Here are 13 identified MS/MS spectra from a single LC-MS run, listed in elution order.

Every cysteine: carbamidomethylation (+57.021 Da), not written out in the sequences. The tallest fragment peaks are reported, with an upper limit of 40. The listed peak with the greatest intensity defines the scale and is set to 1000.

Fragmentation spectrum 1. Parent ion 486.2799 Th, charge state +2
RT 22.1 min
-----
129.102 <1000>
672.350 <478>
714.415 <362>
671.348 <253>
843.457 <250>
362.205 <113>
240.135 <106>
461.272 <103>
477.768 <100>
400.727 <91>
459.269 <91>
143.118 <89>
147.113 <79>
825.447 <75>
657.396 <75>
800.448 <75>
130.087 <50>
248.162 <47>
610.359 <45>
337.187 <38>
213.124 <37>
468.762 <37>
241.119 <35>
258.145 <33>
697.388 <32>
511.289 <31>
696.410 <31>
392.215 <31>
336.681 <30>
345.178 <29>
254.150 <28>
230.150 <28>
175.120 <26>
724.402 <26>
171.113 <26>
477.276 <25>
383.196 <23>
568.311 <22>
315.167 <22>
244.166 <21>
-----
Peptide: KEGPVVNTK (confidence 99%)
Elemental formula: C42H74N12O14
Precursor error: +0.5 ppm
Source protein: Uncharacterized protein ces2b (ces2b, A0A8M9PZ17)
Location: 552-560
Ion assignments:
  129.102 y1-H2O
  714.415 y7
  843.457 y8
  362.205 y3
  240.135 b2-H2O
  461.272 y4
  477.768 p-NH3^2
  147.113 y1
  825.447 b8
  657.396 y6
  130.087 y1-NH3
  248.162 y2
  610.359 b6
  241.119 b2-NH3
  258.145 b2
  697.388 y7-NH3
  511.289 b5
  696.410 y7-H2O
  345.178 y3-NH3
  254.150 GPV internal
  230.150 a2
  724.402 b7
  477.276 p-H2O^2
  383.196 EGPV internal
  315.167 b3

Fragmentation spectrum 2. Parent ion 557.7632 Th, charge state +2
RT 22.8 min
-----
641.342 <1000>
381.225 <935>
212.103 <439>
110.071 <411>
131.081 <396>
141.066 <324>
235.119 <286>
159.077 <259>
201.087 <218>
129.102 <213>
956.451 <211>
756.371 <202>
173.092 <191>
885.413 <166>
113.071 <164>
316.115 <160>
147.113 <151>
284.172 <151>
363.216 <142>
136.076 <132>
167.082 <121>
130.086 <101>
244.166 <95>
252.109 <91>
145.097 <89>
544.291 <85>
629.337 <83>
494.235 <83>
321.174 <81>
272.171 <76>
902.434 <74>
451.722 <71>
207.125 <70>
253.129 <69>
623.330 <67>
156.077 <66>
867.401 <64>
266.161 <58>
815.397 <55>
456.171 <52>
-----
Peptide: GTAEDPYPHK (confidence 99%)
Elemental formula: C49H71N13O17
Precursor error: +2.5 ppm
Source protein: Lysine--tRNA ligase isoform X1 (kars1, A0AC58FXH6)
Location: 102-111
Ion assignments:
  641.342 y5
  381.225 y3
  212.103 b3-H2O
  110.071 imm H
  131.081 a2
  141.066 b2-H2O
  235.119 PH internal
  159.077 b2
  201.087 AE internal
  129.102 y1-H2O
  956.451 y8
  756.371 y6
  173.092 TA internal
  885.413 y7
  316.115 AED internal
  147.113 y1
  284.172 y2
  363.216 y3-H2O
  136.076 imm Y
  130.086 y1-NH3
  145.097 TA-CO internal
  544.291 y4
  321.174 y5^2
  207.125 PH-CO internal
  867.401 y7-H2O
  266.161 y2-H2O
  456.171 b5-H2O

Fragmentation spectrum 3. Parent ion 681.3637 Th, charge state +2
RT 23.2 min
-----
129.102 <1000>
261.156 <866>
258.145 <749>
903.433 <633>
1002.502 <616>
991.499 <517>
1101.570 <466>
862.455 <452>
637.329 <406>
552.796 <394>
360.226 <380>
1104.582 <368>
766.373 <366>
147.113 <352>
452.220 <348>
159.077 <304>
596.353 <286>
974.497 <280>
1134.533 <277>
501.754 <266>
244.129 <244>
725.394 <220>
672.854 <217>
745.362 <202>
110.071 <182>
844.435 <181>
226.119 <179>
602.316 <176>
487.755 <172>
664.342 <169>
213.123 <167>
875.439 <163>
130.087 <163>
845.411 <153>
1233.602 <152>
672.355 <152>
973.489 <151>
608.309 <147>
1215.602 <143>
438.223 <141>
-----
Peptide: TGVIEHEHVVNK (confidence 99%)
Elemental formula: C59H96N18O19
Precursor error: +2.2 ppm
Source protein: Disabled homolog 2 isoform X1 (dab2, A0AC58JI86)
Location: 123-134
Ion assignments:
  129.102 y1-H2O
  261.156 y2
  258.145 b3
  903.433 b8
  1002.502 b9
  991.499 y8
  1101.570 b10
  862.455 y7
  637.329 b6
  552.796 y9^2
  360.226 y3
  1104.582 y9
  766.373 b7
  147.113 y1
  452.220 b8^2
  159.077 b2
  596.353 y5
  501.754 b9^2
  244.129 y2-NH3
  725.394 y6
  672.854 p-NH3^2
  110.071 imm H
  875.439 a8
  130.087 y1-NH3
  672.355 p-H2O^2
  973.489 y8-H2O
  608.309 b11^2
  1215.602 b11

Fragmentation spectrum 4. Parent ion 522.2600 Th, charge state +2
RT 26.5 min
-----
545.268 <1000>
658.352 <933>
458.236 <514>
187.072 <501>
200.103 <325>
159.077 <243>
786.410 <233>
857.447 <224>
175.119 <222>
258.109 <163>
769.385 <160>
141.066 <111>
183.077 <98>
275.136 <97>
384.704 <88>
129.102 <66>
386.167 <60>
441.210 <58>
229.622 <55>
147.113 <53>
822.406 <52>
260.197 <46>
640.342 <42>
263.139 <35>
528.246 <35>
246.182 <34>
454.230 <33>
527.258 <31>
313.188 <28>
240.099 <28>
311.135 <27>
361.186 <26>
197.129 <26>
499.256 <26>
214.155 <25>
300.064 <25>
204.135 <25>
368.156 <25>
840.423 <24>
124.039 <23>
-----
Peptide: GEAQLSPADR (confidence 99%)
Elemental formula: C42H70N14O17
Precursor error: +1.1 ppm
Source protein: Elongation factor 2b (eef2b, Q6P3J5)
Location: 240-249
Ion assignments:
  545.268 y5
  658.352 y6
  458.236 y4
  187.072 b2
  200.103 AQ internal
  159.077 a2
  786.410 y7
  857.447 y8
  175.119 y1
  258.109 b3
  769.385 y7-NH3
  384.704 y7-H2O^2
  386.167 b4
  441.210 y4-NH3
  640.342 y6-H2O
  528.246 y5-NH3
  527.258 y5-H2O
  313.188 AQL internal
  240.099 b3-H2O
  361.186 y3
  499.256 b5
  368.156 b4-H2O
  840.423 y8-NH3

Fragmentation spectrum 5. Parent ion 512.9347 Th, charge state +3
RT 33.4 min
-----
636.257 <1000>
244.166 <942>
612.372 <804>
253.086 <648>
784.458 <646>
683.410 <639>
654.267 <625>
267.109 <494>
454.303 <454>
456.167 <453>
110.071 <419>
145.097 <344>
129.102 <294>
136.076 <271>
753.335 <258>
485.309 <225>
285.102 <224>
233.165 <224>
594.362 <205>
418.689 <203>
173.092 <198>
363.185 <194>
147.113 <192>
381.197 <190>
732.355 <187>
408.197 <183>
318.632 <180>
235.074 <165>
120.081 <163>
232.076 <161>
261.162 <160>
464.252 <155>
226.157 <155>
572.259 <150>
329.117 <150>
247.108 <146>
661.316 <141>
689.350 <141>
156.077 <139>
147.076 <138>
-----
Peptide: M[+15.9949]HGGGPTVTAGTPLPK (confidence 98%)
Elemental formula: C66H109N19O21S
Precursor error: +3.7 ppm
Source protein: C-1-tetrahydrofolate synthase, cytoplasmic (mthfd1b, Q7ZVV5)
Location: 705-720
Ion assignments:
  636.257 b7-H2O
  244.166 y2
  612.372 y6
  784.458 y8
  683.410 y7
  654.267 b7
  454.303 y4
  456.167 b5
  110.071 imm H
  145.097 TA-CO internal
  129.102 y1-H2O
  753.335 b8
  285.102 b2
  594.362 y6-H2O
  418.689 b9-H2O^2
  173.092 TA internal
  147.113 y1
  318.632 b7-H2O^2
  226.157 y2-H2O

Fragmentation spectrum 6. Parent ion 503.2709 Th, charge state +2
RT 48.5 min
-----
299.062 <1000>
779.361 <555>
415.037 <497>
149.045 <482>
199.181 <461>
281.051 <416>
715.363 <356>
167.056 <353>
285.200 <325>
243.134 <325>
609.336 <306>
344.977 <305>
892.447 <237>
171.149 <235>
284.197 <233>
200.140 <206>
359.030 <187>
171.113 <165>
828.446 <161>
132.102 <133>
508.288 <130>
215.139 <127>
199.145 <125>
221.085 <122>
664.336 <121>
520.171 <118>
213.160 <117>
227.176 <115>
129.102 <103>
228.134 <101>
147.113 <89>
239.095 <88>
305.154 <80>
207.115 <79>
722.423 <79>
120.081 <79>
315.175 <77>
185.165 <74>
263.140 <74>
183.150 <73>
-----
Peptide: ILDAM[+15.9949]DAIK (confidence 95%)
Elemental formula: C43H76N10O15S
Precursor error: +6.0 ppm
Source protein: Carbonic anhydrase (ca2, A0A8M1PBD2)
Location: 159-167
Ion assignments:
  779.361 y7
  199.181 a2
  715.363 y7-CH4SO
  892.447 y8
  828.446 y8-CH4SO
  664.336 y6
  227.176 b2
  129.102 y1-H2O
  147.113 y1

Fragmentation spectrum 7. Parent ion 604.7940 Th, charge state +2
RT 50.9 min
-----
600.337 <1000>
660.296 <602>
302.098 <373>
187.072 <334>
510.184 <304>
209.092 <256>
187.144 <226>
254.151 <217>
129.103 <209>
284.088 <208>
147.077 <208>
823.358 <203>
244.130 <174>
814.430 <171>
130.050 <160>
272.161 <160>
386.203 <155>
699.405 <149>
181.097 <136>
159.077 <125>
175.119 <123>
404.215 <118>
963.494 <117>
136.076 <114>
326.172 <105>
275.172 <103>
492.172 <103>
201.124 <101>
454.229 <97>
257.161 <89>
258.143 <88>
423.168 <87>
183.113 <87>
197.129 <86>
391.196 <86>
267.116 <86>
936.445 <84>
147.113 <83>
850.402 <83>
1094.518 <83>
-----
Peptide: [-17.0265]-QPGEDVPVEQK (confidence 99%)
Elemental formula: C52H81N13O20
Precursor error: +1.1 ppm
Source protein: Acyl-coenzyme A oxidase (acox3, A0A8M1PGE7)
Location: 72-82
Ion assignments:
  600.337 y5
  302.098 GED internal
  510.184 b5
  209.092 b2
  129.103 y1-H2O
  284.088 GED-H2O internal
  814.430 y7
  386.203 y3-H2O
  699.405 y6
  181.097 a2
  404.215 y3
  326.172 PVE internal
  275.172 y2
  492.172 b5-H2O
  454.229 PVEQ internal
  257.161 y2-H2O
  258.143 y2-NH3
  147.113 y1

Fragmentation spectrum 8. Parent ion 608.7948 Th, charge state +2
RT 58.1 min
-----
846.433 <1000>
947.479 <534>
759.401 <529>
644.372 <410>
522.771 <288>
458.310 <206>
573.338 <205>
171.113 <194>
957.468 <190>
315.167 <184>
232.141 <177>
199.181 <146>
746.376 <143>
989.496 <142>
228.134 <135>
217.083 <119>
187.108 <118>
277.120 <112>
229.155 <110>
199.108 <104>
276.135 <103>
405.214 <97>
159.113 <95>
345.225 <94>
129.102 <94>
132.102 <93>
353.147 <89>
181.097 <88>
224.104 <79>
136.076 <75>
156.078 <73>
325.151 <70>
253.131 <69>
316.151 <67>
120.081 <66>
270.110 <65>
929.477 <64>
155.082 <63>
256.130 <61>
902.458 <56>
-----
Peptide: DGPTSDADLIGR (confidence 99%)
Elemental formula: C49H81N15O21
Precursor error: +1.6 ppm
Source protein: Cubilin (cubn, A0A8M9PME6)
Location: 2295-2306
Ion assignments:
  846.433 y8
  947.479 y9
  759.401 y7
  644.372 y6
  522.771 y10^2
  458.310 y4
  573.338 y5
  171.113 IG internal
  232.141 y2
  199.108 PT internal
  345.225 y3
  353.147 b4-H2O
  181.097 PT-H2O internal
  270.110 b3
  929.477 y9-H2O
  155.082 GP internal
  256.130 GPT internal

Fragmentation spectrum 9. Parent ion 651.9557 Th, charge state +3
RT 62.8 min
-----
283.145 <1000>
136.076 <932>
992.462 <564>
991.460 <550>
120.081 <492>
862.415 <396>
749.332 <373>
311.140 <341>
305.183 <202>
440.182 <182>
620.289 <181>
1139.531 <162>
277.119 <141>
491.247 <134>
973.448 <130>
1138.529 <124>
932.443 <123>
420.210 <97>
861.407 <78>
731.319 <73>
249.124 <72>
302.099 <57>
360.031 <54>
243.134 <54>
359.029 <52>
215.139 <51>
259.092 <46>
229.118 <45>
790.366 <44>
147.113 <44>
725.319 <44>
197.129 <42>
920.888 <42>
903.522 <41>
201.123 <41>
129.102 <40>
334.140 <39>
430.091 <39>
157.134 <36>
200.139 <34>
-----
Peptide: IDFEECDIAADEENRK (confidence 90%)
Elemental formula: C80H124N22O33S
Precursor error: +1.6 ppm
Source protein: SH3 domain-binding glutamic acid-rich-like protein (sh3bgrl, Q7T2A8)
Location: 32-47
Ion assignments:
  120.081 imm F
  932.443 y8
  861.407 y7
  229.118 b2
  790.366 y6
  147.113 y1
  725.319 y12^2
  920.888 y15^2
  201.123 a2
  129.102 y1-H2O
Probably mixed in: YFEIEEADGTK (2+), giving y3 305.183, b2 311.140, y4 420.210, b3 440.182, y5 491.247, y6 620.289, y7 749.332, y8 862.415, y9 991.460, y10 1138.529

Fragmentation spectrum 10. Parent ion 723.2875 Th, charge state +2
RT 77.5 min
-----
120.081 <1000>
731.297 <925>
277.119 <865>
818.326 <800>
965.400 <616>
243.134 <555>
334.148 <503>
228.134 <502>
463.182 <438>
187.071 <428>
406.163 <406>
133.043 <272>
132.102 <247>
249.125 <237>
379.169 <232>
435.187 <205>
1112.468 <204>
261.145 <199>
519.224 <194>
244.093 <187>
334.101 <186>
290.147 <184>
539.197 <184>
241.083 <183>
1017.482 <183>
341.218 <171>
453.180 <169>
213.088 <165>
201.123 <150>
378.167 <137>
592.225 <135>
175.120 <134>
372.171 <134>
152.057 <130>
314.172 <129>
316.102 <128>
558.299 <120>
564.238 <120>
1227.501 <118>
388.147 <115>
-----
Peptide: MSDFFSPDNDDR (confidence 99%)
Elemental formula: C60H84N16O24S
Precursor error: +2.7 ppm
Source protein: ADP-ribose glycohydrolase MACROD2 isoform X1 (macrod2, A0A8M6Z9J2)
Location: 227-238
Ion assignments:
  120.081 imm F
  731.297 y6
  818.326 y7
  965.400 y8
  1112.468 y9
  519.224 y4
  334.101 b3
  290.147 y2
  175.120 y1
  316.102 b3-H2O
  1227.501 y10
  388.147 y3-NH3

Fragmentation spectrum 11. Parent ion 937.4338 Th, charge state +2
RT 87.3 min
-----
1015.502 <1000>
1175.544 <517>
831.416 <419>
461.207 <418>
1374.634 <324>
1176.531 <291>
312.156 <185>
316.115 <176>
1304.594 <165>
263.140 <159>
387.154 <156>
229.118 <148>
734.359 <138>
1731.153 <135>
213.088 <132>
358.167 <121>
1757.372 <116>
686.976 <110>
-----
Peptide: LDEAAAQCPSPPSFMPR (confidence 90%)
Elemental formula: C80H124N22O26S2
Precursor error: +1.7 ppm
Source protein: UDP-glucuronosyltransferase (ugt1a1, F1QAF6)
Location: 177-193
Ion assignments:
  1015.502 y9
  1175.544 y10
  831.416 y7
  1374.634 y12
  316.115 DEA internal
  229.118 b2
  734.359 y6
  358.167 b3

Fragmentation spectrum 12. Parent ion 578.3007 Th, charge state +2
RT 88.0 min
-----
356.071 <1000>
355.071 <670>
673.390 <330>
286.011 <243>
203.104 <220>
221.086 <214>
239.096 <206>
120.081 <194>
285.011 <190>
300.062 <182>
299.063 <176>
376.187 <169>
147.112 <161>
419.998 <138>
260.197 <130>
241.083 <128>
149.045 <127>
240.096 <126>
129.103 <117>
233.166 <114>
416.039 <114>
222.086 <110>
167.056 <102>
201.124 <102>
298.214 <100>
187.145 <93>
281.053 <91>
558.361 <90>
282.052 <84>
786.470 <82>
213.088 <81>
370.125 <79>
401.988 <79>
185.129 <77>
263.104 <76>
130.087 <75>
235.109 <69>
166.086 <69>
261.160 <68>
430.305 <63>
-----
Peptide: [-17.0265]-QEELDQAVIK (confidence 99%)
Elemental formula: C50H82N12O19
Precursor error: +4.3 ppm
Source protein: E1 ubiquitin-activating enzyme (uba1, A0A8M2B975)
Location: 375-384
Ion assignments:
  673.390 y6
  147.112 y1
  260.197 y2
  241.083 b2
  129.103 y1-H2O
  558.361 y5
  786.470 y7
  213.088 a2
  370.125 b3
  130.087 y1-NH3
  430.305 y4

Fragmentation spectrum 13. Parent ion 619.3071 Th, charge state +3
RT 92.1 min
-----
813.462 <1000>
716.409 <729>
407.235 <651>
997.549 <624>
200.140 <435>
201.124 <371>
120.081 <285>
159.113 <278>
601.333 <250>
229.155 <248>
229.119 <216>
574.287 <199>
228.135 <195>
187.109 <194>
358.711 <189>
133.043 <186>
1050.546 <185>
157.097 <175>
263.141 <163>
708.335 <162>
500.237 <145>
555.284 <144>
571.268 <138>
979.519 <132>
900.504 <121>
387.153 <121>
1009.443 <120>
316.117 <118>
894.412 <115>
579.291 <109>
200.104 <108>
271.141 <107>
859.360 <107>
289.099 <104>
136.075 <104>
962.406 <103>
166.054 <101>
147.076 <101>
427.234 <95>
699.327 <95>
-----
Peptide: LDEAAAQCPSPPSFIPR (confidence 99%)
Elemental formula: C81H126N22O26S
Precursor error: +3.2 ppm
Source protein: glucuronosyltransferase (ugt1ab, F1R1P2)
Location: 188-204
Ion assignments:
  813.462 y7
  716.409 y6
  407.235 y7^2
  997.549 y9
  201.124 a2
  120.081 imm F
  229.119 b2
  358.711 y6^2
  133.043 imm C(cam)
  500.237 b5
  571.268 b6
  900.504 y8
  387.153 DEAA internal
  316.117 DEA internal
  579.291 y10^2
  200.104 AQ internal
  271.141 AAQ internal
  859.360 b8
  289.099 QC internal
  699.327 b7

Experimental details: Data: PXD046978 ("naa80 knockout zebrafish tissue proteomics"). The analysed material came from Danio rerio. Zebrafish carrying CRISPR knockout alleles of naa80, the actin N-terminal acetyltransferase, were used to test whether Naa80 acetylates actins in vivo. Skeletal muscle, heart and gut from wild-type, heterozygous and homozygous (two allele) adult fish were analysed by shotgun proteomics to read actin N-terminal acetylation status. The peptides come from proteins digested with trypsin. Spectra were acquired by HCD fragmentation; the instrument was Orbitrap Exploris 480.